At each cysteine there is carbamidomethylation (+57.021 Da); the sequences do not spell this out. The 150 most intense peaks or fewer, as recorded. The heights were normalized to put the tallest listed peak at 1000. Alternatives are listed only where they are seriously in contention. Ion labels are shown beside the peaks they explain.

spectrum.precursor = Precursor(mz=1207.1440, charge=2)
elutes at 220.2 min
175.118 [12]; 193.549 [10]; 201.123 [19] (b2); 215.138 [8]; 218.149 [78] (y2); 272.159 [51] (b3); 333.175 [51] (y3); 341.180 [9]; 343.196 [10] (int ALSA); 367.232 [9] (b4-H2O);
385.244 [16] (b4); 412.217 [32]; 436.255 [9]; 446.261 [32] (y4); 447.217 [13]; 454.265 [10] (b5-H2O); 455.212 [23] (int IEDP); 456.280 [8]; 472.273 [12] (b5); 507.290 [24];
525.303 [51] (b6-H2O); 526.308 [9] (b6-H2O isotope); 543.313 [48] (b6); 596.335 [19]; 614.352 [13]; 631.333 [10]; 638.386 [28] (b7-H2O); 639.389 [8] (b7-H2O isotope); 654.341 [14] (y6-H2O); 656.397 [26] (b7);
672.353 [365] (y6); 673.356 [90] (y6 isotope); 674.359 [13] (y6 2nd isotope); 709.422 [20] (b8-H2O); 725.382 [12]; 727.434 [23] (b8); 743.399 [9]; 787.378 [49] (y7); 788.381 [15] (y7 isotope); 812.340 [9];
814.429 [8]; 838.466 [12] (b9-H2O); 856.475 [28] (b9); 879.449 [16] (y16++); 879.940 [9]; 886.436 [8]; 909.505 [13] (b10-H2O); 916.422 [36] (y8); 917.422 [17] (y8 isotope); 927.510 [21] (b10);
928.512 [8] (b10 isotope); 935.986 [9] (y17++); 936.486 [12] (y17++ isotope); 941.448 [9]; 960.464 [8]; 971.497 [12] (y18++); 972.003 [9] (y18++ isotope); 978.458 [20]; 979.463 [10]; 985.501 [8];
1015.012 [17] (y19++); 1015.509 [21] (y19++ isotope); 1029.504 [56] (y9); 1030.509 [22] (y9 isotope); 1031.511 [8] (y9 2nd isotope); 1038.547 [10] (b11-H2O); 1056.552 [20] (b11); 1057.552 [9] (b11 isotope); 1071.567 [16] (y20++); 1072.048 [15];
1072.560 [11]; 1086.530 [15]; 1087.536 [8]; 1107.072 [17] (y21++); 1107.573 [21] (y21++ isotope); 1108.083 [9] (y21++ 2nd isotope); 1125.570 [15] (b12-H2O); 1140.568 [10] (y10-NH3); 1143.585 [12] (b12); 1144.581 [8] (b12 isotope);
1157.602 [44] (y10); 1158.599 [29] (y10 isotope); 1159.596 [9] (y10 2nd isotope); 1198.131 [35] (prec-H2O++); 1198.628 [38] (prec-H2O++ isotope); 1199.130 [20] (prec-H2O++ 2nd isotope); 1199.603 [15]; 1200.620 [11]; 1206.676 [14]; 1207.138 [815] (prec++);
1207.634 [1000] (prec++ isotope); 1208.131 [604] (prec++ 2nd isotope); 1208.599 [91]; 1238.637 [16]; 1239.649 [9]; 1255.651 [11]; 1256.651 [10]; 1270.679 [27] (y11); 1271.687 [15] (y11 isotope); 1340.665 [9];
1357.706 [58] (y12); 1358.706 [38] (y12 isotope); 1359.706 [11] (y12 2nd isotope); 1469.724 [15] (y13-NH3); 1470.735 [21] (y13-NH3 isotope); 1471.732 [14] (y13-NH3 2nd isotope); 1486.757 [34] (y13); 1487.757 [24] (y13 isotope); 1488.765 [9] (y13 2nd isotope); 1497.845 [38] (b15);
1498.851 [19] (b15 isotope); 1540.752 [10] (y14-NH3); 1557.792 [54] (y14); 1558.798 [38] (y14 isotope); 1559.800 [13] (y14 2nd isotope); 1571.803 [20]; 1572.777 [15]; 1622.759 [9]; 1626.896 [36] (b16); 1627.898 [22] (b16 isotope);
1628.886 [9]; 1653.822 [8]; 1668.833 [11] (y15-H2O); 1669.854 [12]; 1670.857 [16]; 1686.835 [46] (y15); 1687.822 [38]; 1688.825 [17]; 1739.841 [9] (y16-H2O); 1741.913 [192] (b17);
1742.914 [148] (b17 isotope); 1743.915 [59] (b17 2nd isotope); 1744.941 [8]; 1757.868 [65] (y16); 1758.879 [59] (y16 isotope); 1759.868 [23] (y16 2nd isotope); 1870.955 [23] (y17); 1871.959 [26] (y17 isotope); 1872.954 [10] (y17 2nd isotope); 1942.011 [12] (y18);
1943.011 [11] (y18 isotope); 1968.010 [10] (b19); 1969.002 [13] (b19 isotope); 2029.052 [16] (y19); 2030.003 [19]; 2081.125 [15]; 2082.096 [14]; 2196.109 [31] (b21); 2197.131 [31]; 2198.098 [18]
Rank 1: SLALSALAEAESLKIEDPEIDAK - 0.90
PTMs: none; Monoisotopic mass: 2412.2636 Da; Mass error: +4.1 ppm; Share of listed intensity explained: 88%; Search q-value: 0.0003; Measured neutral mass: 2412.273 Da

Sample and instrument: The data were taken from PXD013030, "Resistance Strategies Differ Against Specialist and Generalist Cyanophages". Sample details: organism: Synechococcus; treatment: cyanophage infection. Protease used: trypsin. Instrument and fragmentation method: Q Exactive, HCD.